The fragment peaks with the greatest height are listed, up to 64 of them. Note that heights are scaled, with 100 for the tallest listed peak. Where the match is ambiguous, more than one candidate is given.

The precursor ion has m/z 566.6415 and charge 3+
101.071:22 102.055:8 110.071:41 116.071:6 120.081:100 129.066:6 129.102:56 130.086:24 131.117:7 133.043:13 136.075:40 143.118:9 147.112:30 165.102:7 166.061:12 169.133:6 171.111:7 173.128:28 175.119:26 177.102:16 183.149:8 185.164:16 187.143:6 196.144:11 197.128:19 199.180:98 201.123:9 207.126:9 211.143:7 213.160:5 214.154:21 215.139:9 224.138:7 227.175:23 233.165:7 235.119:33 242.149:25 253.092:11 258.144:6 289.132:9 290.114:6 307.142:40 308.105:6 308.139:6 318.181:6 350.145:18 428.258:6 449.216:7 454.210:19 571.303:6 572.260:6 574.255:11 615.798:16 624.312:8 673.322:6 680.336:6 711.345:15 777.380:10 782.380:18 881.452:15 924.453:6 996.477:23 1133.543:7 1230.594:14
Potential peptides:
1. LLQLPHDVASGLFC[Carbamidomethyl]K [confident]
Chemical formula: C77H124N20O21S
Precursor mass error: +3.3 ppm
Source protein: Methyl-CpG-binding domain protein 1 (MBD1, Q9UIS9)
Protein positions: 195-209
Species: Homo sapiens
Order not shown by the fragments: Q3-L4, G11-L12
Labelled peaks: 147.112 = y1+; 307.142 = y2+; 454.210 = y3+; 624.312 = y5+; 711.345 = y6+; 782.380 = y7+; 881.452 = y8+; 996.477 = y9+; 1133.543 = y10+; 1230.594 = y11+; 615.798 = y11++; 227.175 = b2+; 129.102 = y1-H2O+; 130.086 = y1-NH3+; 289.132 = y2-H2O+; 290.114 = y2-NH3+; 199.180 = a2+; 143.118 = int. VA-CO; 171.111 = int. VA; 183.149 = int. LP-CO; 211.143 = int. LP; 214.154 = int. LQ-CO; 235.119 = int. PH; 242.149 = int. LQ; 253.092 = int. HD; 258.144 = int. VAS; 308.105 = int. FC[Carbamidomethyl]; 318.181 = int. GLF; 350.145 = int. PHD; 449.216 = int. PHDV; 101.071 = Imm-Q; 110.071 = Imm-H; 120.081 = Imm-F; 133.043 = Imm-C(cam)

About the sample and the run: Sample species: Homo sapiens. Recorded for this sample: material: peripheral blood mononuclear cells; treatment: inflammatory stimulation; extract: nuclear proteins; method: Q Exactive LC-MS/MS. Acquired with HCD fragmentation.